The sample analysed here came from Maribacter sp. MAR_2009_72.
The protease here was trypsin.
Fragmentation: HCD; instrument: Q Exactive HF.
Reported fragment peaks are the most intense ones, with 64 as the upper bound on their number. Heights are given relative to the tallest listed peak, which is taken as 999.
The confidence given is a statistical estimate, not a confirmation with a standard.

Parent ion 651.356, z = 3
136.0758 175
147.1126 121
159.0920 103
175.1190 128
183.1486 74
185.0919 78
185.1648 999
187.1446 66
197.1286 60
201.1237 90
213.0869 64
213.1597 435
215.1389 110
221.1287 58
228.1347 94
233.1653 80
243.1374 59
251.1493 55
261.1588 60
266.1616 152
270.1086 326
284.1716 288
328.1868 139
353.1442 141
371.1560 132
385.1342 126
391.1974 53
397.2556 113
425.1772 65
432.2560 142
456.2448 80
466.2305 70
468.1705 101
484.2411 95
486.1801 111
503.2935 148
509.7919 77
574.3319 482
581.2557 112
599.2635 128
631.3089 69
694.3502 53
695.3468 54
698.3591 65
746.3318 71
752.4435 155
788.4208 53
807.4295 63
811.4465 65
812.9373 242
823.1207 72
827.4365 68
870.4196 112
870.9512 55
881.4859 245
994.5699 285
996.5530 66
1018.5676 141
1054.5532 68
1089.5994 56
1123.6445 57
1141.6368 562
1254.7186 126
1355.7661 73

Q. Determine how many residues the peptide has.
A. Length: 17 residues.

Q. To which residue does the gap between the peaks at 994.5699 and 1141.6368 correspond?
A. The gap equals 147.0669 and corresponds to phenylalanine (F), which has a residue mass of 147.0684.

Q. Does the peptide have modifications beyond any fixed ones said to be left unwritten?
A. No, none.

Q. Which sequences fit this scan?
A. IVDPGDTIFLENQLIHK - confident

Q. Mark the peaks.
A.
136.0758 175 unknown
147.1126 121 y1
159.0920 103 unknown
175.1190 128 unknown
183.1486 74 unknown
185.0919 78 int(DP-CO)
185.1648 999 a2
187.1446 66 int(TI-CO)
197.1286 60 int(TI-H2O)
201.1237 90 unknown
213.0869 64 int(DP)
213.1597 435 b2
215.1389 110 int(TI)
221.1287 58 unknown
228.1347 94 unknown
233.1653 80 int(IF-CO)
243.1374 59 unknown
251.1493 55 int(IH)
261.1588 60 int(IF)
266.1616 152 y2-H2O
270.1086 326 int(DPG)
284.1716 288 y2
328.1868 139 b3
353.1442 141 unknown
371.1560 132 int(PGDT)
385.1342 126 int(DPGD)
391.1974 53 unknown
397.2556 113 y3
425.1772 65 unknown
432.2560 142 unknown
456.2448 80 unknown
466.2305 70 unknown
468.1705 101 unknown
484.2411 95 int(PGDTI)
486.1801 111 unknown
503.2935 148 unknown
509.7919 77 unknown
574.3319 482 unknown
581.2557 112 unknown
599.2635 128 unknown
631.3089 69 int(PGDTIF)
694.3502 53 unknown
695.3468 54 unknown
698.3591 65 unknown
746.3318 71 unknown
752.4435 155 y6
788.4208 53 unknown
807.4295 63 unknown
811.4465 65 unknown
812.9373 242 y14^2+
823.1207 72 unknown
827.4365 68 unknown
870.4196 112 unknown
870.9512 55 unknown
881.4859 245 y7
994.5699 285 y8
996.5530 66 unknown
1018.5676 141 unknown
1054.5532 68 unknown
1089.5994 56 unknown
1123.6445 57 unknown
1141.6368 562 y9
1254.7186 126 y10
1355.7661 73 y11

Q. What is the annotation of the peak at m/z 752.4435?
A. The peak at m/z 752.4435 belongs to y6, i.e. the last 6 residues (NQLIHK), charge 1+.